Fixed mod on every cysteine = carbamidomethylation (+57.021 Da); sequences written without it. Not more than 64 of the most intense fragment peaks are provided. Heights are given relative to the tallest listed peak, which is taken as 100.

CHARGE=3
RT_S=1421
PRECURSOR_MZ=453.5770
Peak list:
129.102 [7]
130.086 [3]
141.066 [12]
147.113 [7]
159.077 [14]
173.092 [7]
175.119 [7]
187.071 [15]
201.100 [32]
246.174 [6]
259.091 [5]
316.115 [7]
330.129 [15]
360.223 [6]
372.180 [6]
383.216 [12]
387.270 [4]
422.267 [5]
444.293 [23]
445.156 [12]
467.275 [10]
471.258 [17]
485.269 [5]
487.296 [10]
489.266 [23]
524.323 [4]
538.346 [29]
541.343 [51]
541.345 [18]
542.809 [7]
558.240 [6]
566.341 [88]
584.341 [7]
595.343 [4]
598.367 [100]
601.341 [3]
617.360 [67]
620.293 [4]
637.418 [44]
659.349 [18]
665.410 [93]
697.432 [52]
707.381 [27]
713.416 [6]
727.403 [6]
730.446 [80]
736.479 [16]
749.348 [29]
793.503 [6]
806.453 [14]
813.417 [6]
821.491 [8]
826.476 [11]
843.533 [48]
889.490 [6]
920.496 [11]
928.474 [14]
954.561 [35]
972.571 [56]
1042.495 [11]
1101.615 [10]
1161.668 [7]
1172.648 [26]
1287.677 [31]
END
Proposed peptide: ADAEELLKENVK (99%)
Formula: C58H99N15O22; Monoisotopic mass: 1357.7089 Da; Explained intensity: 37%; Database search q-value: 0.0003; Precursor neutral mass: 1357.709 Da
Annotation: 129.102 (y1-H2O); 130.086 (y1-NH3); 147.113 (y1); 159.077 (a2); 187.071 (b2); 316.115 (internal-DAE); 330.129 (internal-AEE); 360.223 (y3); 422.267 (y7^2); 445.156 (internal-DAEE); 471.258 (y4-H2O); 485.269 (internal-LKEN); 489.266 (y4); 617.360 (y5); 713.416 (y6-NH3); 730.446 (y6); 843.533 (y7); 954.561 (y8-H2O); 972.571 (y8); 1101.615 (y9); 1172.648 (y10); 1287.677 (y11)

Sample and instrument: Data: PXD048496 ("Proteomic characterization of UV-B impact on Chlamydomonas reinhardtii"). In terms of species, the sample is from Chlamydomonas reinhardtii. The study examines how UV-B exposure changes the proteome of the green alga Chlamydomonas reinhardtii, with attention to photoprotection and light-harvesting complex proteins. Cells were exposed to UV-B or kept under a UV-B-blocking filter, both under dim white light, for 16 h, in three biological replicates each. Recorded for this sample: material: cells, membrane-enriched pellet; treatment: control (UV-B blocked); time: 16 h; medium: High Salt Medium. Digested with trypsin. Instrument = Q Exactive HF.